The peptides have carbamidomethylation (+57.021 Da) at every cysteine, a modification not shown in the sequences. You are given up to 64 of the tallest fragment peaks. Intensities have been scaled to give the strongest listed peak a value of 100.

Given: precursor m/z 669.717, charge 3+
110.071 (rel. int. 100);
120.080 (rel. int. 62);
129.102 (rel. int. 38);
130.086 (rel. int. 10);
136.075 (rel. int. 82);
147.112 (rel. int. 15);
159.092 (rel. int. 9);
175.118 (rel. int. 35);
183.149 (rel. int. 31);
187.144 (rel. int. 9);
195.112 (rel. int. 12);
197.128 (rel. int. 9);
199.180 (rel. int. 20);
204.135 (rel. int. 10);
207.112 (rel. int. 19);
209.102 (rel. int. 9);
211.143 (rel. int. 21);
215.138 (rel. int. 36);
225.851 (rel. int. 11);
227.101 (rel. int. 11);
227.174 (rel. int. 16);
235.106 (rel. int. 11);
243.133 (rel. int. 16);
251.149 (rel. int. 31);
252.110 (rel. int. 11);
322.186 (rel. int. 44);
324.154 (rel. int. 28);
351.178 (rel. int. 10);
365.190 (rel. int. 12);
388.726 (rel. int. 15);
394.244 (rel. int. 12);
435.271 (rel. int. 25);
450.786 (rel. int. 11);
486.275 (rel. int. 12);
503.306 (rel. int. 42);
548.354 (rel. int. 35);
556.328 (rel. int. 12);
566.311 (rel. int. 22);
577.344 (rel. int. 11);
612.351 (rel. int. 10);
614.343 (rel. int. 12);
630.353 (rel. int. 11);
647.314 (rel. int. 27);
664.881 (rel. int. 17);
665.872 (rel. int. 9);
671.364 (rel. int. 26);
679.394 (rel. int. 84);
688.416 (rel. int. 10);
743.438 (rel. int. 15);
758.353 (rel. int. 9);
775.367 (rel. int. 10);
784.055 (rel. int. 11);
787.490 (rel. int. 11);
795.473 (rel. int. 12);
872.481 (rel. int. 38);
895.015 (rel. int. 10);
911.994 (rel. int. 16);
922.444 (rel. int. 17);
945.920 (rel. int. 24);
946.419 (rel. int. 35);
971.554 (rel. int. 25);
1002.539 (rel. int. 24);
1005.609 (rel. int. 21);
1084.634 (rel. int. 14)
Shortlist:
* LHALLMPPEPIIINHVIS (secure)
Modifications: none
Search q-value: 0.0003
Source protein: SWI/SNF-related matrix-associated actin-dependent regulator of chromatin subfamily D member 1 (SMARCD1, Q96GM5)
Position in protein: 361-378
Cleavage: one end was not made by the enzyme
What each peak is: 110.071: imm. H; 251.149: b2; 322.186: b3; 324.154: int PPE; 351.178: int NHV; 365.190: int INH; 388.726: b7++; 435.271: b4; 503.306: y9++; 548.354: b5; 664.881: y12++; 679.394: b6; 688.416: int PIIINH; 795.473: y7; 895.015: b16++; 1002.539: b9; 1005.609: y9

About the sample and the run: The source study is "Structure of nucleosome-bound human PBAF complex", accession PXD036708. The sample material stems from Homo sapiens. The sample: strain: Expi293F; material: purified recombinant PBAF complex bound to acetylated nucleosome; treatment: DSS cross-linking with ADP-BeF3. The digest was prepared with trypsin. Setup: Q Exactive, HCD.